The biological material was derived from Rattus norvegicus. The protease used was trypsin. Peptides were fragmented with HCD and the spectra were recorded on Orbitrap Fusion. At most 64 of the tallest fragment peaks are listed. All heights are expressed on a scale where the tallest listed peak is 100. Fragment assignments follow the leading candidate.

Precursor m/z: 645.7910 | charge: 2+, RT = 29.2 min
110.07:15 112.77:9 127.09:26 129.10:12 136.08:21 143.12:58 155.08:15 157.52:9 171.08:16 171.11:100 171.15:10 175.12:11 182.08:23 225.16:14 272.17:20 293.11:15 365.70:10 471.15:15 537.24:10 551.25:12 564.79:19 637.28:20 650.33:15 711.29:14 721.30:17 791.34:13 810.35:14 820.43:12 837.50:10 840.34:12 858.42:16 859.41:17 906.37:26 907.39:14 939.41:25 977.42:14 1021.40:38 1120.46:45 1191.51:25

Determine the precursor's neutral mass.
Take the m/z, subtract 1.00728, multiply what remains by 2, and you get 1289.567 Da.

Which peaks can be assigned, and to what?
{"y1": 182.08, "y3": 471.15, "y5": 721.30, "y7": 906.37, "y8": 1021.40, "y9": 1120.46, "y10": 1191.51, "b2": 171.11, "b8": 820.43, "y2-H2O": 293.11, "a2": 143.12, "prec-NH3++": 637.28, "Imm-H": 110.07, "Imm-Y": 136.08}

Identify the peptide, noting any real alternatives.
#1 VAVDGQHIC(cam)EY, confident

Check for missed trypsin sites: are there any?
There are none.

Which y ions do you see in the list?
y1, y3, y5, y7, y8, y9 and y10.

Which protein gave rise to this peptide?
Galectin-5 (Lgals5, P47967), residues 109 to 119 (other genes whose proteins hold it: 1).